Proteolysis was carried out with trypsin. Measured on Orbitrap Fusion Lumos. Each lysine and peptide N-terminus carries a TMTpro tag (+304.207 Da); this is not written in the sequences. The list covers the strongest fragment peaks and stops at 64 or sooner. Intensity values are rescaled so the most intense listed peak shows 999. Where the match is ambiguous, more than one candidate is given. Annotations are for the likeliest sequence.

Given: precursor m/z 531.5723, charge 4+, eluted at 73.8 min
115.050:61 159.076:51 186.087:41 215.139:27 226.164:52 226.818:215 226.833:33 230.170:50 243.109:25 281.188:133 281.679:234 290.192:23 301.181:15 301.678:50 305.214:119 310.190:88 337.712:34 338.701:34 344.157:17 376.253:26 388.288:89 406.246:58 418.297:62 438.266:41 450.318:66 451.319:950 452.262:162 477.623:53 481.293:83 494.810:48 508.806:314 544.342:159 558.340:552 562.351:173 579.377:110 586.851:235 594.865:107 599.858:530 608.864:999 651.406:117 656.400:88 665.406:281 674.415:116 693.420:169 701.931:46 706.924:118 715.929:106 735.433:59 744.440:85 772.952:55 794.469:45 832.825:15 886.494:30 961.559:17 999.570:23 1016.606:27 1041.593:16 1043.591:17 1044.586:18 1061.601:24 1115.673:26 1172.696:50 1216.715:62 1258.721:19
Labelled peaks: 608.864 b8^2; 451.319 y1; 558.340 b7^2; 599.858 b8-H2O^2; 508.806 b6^2; 665.406 b9^2; 281.679 y2-NH3^2; 562.351 y2-NH3; 693.420 y4; 452.262 b5^2; 305.214 intact tag; 706.924 b10-H2O^2; 579.377 y2; 715.929 b10^2; 656.400 b9-H2O^2; 310.190 y3-NH3^2; 744.440 b11^2; 1216.715 b8; 115.050 internal GG; 735.433 b11-H2O^2; 772.952 b12^2; 226.164 y1^2; 159.076 internal TG; 794.469 y5; 186.087 internal GQ; 338.701 y4-NH3^2; 886.494 b5-NH3; 215.139 internal TL; 1016.606 b6; 376.253 b1; 1115.673 b7; 243.109 internal GGQ; 999.570 b6-NH3; 290.192 y2^2; 344.157 internal TGGQ
Leading candidate: ALREELVTLTGGQK - 0.99
Mods: only the fixed ones
Elemental formula: C81[13C]14H165N21[15N]4O28
Calculated mass: 2122.2607 Da
Mass error: -0.3 ppm
Matched intensity: 74%
Bond coverage: 10 of 13
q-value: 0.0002
Observed mass: 2122.260 Da